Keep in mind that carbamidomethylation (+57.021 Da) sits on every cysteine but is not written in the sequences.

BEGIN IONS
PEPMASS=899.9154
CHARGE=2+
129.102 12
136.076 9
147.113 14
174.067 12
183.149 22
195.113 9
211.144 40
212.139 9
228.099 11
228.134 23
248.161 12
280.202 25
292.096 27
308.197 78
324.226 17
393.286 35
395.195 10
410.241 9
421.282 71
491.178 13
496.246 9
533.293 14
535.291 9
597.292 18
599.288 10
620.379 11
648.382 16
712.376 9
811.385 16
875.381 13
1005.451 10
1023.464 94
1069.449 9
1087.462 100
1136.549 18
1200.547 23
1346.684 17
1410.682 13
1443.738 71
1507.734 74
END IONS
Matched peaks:
m/z 129.102: y1-H2O
m/z 136.076: imm Y
m/z 147.113: y1
m/z 228.099: b3-CH4SO
m/z 248.161: y2
m/z 292.096: b3
m/z 308.197: int PPI
m/z 324.226: int PII
m/z 395.195: y3
m/z 421.282: int PPII
m/z 491.178: int PDYD
m/z 496.246: y4
m/z 533.293: y5-CH4SO
m/z 535.291: b6-CH4SO
m/z 597.292: y5
m/z 599.288: b6
m/z 712.376: b7
m/z 811.385: y7-CH4SO
m/z 875.381: y7
m/z 1023.464: y9-CH4SO
m/z 1069.449: y9-H2O
m/z 1087.462: y9
m/z 1136.549: y10-CH4SO
m/z 1200.547: y10
m/z 1346.684: y12-CH4SO
m/z 1410.682: y12
m/z 1443.738: y13-CH4SO
m/z 1507.734: y13
Peptide matches: {"SGM(+15.99)PPIIPDYDTTM(+15.99)TK": "99%"}
Molecular formula: C77H123N17O28S2
Error: -0.1 ppm
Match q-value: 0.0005
Protein match: Leukotriene A-4 hydrolase isoform X1 (LOC118266432, A0A9R0EHW0)
Residues: 522-537
Neutral mass: 1797.816 Da
Order taken from the database: S1-M3, P5-I6, P8-D9, Y10-D11

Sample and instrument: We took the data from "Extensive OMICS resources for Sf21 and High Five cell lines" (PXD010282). The study covers Spodoptera frugiperda and Trichoplusia ni. Conditions of this sample: strain: Sf21; material: cells; extract: tryptic peptides, high pH reversed-phase prefractionated; method: MaxQuant Andromeda peak list, HCD FTMS. The digestion used trypsin. The peak lists were processed by MaxQuant, which moves fragments of known charge to their 1+ m/z.